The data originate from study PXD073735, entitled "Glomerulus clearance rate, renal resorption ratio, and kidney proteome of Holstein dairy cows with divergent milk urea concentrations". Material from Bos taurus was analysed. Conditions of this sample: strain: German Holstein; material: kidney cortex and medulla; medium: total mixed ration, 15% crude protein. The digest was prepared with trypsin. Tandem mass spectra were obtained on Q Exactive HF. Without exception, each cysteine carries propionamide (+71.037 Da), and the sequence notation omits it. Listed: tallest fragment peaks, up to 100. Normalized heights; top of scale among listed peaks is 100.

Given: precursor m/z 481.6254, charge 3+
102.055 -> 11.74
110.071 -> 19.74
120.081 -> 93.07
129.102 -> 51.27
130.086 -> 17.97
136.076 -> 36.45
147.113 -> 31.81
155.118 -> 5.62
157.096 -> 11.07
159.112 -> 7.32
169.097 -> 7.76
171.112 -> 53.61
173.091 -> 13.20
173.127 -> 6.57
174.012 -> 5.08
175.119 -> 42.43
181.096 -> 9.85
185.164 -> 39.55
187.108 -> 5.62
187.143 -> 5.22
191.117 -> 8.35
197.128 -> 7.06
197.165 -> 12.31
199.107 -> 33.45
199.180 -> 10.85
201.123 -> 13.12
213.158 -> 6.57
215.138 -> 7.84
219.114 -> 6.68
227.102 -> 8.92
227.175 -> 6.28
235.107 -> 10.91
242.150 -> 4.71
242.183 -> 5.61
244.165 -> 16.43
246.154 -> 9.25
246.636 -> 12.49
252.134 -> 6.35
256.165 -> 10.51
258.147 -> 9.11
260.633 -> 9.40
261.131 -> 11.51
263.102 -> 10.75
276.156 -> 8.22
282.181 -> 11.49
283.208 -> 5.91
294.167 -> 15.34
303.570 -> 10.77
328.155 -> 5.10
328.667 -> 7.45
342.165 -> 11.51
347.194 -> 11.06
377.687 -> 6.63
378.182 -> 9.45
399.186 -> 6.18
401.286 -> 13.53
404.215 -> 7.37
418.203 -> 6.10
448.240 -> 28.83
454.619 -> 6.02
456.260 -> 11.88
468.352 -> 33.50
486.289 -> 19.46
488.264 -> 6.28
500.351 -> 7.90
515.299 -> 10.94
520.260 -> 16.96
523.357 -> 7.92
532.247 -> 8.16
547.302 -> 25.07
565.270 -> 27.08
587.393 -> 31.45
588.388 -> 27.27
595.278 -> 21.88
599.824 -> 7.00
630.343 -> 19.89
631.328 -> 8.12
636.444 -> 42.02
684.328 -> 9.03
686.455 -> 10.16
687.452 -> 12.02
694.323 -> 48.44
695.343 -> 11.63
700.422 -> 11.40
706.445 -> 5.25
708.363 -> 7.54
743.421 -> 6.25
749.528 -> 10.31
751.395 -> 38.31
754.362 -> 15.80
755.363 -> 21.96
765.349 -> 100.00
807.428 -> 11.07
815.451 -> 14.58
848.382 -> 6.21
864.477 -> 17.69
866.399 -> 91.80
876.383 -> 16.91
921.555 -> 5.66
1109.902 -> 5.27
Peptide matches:
#1 KILIPALM[Oxidation]VTAEK (confidence 90%)
Mods: oxidation on M8; Chemical formula: C66H119N15O18S; Explained intensity: 21%; Protein match: Epoxide hydrolase 2 (EPHX2, F6QS88); Taxon: Bos taurus; Measured neutral mass: 1441.854 Da; Residues whose order the peaks leave open: K1-I2
Identified fragments:
E immonium 102.055
y1-H2O 129.102
y1-NH3 130.086
y1 147.113
b2 242.183
y2-H2O 258.147
y2 276.156
b5++ 283.208
y3 347.194
y7++ 404.215
y4 448.240
y9-CH4SO++ 456.260
b4 468.352
y9++ 488.264
y5 547.302
y6-CH4SO 630.343
b6 636.444
b7 749.528
y7 807.428
Probable co-eluting peptide: RHPEYAVSVLLR/3 at m/z 480.61, with y1 175.119, b2 294.167, y3 401.286, b4 520.260, y6 686.455, b6 754.362